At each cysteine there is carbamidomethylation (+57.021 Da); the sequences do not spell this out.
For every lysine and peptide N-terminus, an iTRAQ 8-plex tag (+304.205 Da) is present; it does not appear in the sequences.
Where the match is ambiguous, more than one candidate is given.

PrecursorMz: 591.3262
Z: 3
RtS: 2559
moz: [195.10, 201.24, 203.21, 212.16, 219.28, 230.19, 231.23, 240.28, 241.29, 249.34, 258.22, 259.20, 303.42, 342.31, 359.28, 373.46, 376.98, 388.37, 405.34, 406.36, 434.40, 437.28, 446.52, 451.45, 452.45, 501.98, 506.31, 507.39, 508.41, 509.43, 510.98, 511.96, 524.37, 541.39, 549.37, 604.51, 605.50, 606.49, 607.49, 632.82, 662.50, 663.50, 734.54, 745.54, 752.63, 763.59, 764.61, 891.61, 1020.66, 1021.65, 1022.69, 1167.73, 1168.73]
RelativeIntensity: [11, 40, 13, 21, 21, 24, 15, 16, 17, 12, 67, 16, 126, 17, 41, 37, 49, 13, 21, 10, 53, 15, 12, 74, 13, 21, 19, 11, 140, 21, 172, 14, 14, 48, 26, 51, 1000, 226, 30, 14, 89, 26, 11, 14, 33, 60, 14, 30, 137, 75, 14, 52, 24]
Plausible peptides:
1. EDITQEFPGK: secure, 99%
Molecular formula: C65[13C]14H126N18[15N]2O25; Backbone bonds with an ion: 9 of 9; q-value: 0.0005; Order taken from the database: none
Peak labels:
m/z 605.50: y3
m/z 606.49: y3 iso1
m/z 510.98: b6(2+)
m/z 508.41: y2
m/z 1020.66: b6
m/z 303.42: y3(2+)
m/z 662.50: b3
m/z 1021.65: b6 iso1
m/z 451.45: y1
m/z 763.59: b4
m/z 434.40: b1
m/z 1167.73: b7
m/z 376.98: y4(2+)
m/z 752.63: y4
m/z 891.61: b5
m/z 549.37: b2
m/z 663.50: b3 iso1
m/z 1168.73: b7 iso1
m/z 509.43: y2 iso1
m/z 501.98: b6-H2O(2+)
m/z 764.61: b4 iso1
m/z 452.45: y1 iso1

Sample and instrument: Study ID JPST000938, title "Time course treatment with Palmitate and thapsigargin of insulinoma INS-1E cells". Material from Rattus rattus was analysed. Recorded for this sample: material: INS-1E insulinoma cells; strain: INS-1E. Proteolysis was carried out with trypsin. These are CID spectra acquired on LTQ Orbitrap Velos. The fragment scans are low resolution (about ±0.5 m/z).